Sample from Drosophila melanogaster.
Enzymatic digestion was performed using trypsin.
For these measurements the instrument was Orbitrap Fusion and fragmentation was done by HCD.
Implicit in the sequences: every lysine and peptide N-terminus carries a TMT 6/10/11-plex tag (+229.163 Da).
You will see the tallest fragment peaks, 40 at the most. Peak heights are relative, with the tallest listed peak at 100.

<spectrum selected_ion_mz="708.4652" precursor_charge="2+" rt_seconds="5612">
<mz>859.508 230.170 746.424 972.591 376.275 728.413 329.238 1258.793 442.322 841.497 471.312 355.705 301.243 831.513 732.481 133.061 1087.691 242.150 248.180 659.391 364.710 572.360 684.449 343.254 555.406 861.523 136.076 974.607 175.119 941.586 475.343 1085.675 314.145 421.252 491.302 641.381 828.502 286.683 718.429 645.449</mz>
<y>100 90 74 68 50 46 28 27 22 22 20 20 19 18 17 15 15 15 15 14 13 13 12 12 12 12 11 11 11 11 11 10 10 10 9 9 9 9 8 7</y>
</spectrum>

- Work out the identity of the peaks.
  y1 at 376.275, y2 at 475.343, y4 at 645.449, y5 at 732.481, y6 at 861.523, y7 at 974.607, y8 at 1087.691, b1 at 329.238, b2 at 442.322, b3 at 555.406, b4 at 684.449, b6 at 828.502, b7 at 941.586, a1 at 301.243, intact tag at 230.170

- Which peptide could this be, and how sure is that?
  1. VLLESGLVK | 0.99

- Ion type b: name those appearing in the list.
  b1, b2, b3, b4, b6 and b7.

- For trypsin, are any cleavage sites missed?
  Zero missed sites.

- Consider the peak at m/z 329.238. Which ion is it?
  Ion: b1. m/z: 329.238. Corresponds to the first residue (V), charge 1+.